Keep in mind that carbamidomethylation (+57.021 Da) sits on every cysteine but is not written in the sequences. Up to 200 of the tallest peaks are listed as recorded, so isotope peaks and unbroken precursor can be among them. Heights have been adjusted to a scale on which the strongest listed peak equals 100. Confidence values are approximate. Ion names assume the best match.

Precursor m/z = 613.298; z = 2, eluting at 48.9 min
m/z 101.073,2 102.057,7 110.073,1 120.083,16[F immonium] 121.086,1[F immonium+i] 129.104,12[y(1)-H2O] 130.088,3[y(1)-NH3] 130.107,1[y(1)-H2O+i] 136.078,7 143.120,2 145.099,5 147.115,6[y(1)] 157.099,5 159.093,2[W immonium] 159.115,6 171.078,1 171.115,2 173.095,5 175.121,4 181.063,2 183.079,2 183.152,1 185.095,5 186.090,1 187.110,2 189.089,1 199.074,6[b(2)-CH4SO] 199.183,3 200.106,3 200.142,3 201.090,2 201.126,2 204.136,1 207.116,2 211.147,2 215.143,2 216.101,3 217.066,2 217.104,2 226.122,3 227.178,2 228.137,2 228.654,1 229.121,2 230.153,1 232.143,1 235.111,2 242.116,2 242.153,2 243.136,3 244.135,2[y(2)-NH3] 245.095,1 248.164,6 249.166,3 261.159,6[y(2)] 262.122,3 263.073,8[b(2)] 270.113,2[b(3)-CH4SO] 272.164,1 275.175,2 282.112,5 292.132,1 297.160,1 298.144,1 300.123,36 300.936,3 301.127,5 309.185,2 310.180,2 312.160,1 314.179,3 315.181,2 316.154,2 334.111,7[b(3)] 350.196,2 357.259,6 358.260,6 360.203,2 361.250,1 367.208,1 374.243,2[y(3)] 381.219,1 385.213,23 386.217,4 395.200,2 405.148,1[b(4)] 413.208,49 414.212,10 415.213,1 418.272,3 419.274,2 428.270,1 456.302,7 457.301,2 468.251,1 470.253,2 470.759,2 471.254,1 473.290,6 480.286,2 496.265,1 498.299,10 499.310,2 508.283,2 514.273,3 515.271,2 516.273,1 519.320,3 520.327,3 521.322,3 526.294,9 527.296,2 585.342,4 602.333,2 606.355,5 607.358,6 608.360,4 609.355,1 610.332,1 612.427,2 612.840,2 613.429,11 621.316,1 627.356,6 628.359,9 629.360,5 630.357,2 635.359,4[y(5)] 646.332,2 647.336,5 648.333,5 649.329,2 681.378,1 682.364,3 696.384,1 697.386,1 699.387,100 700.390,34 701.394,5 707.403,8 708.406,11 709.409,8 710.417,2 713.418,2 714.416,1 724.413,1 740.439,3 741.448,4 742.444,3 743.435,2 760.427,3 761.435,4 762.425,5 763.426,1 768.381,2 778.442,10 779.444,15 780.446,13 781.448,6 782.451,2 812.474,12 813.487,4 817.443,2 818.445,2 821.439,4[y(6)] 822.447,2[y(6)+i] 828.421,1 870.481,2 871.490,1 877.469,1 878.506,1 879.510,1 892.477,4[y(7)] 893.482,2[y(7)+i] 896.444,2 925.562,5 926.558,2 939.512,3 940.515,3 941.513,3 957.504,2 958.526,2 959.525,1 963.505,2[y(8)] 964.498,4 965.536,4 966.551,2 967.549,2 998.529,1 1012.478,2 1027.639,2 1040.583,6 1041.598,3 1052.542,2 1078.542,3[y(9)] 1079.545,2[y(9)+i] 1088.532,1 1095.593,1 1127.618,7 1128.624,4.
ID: M[Oxidation]DAAWNFINK
Confidence in the match: 90%
Other contenders: n/a
Mods: oxidation on M1; Elemental formula: C55H80N14O16S; Calculated mass: 1224.5597 Da; Bond coverage: 8 of 9; Stretches of unproven order: N6-F7

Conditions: Peptides were produced with trypsin as the protease. Fragment spectra were generated by HCD and measured on Q Exactive HF-X.